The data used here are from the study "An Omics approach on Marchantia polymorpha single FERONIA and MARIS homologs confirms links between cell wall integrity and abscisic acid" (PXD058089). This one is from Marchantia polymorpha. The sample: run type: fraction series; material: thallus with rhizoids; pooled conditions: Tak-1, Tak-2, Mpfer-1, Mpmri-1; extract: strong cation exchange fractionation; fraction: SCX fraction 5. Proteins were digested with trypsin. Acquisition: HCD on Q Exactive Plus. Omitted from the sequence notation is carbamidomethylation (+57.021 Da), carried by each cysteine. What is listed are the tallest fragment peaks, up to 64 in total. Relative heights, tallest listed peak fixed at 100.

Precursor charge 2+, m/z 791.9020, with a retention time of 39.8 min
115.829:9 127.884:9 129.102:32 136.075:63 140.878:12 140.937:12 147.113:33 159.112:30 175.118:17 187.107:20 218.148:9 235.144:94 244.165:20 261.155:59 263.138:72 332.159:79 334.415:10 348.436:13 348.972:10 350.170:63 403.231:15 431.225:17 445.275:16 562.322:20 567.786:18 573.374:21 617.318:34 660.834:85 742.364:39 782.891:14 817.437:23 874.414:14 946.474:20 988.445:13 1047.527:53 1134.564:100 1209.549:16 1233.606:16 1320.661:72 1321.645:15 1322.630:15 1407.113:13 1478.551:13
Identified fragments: y10 (1134.564); a2 (235.144); y12^2+ (660.834); b3-18 (332.159); y12 (1320.661); b2 (263.138); b3 (350.170); immonium Y (136.075); y2 (261.155); y9 (1047.527); y13^2+ (742.364); y11^2+ (617.318); y1 (147.113); y1-18 (129.102); internal SV-28 (159.112); y7 (817.437); y5 (573.374); internal SV (187.107); y8 (946.474); y10^2+ (567.786); b4-18 (431.225); y4 (445.275); b11 (1209.549); b12 (1322.630); precursor-18^2+ (782.891)
Leading candidate: VYSVSTEEDKAINK
How sure: 99%
Could also be: nothing close
Molecular formula: C68H111N17O26 | Error: +0.5 ppm | Source protein: DUF538 family protein (AXG93_4794s1280, A0A176VI96) | Protein's organism: Marchantia polymorpha | Order taken from the database: E8-D9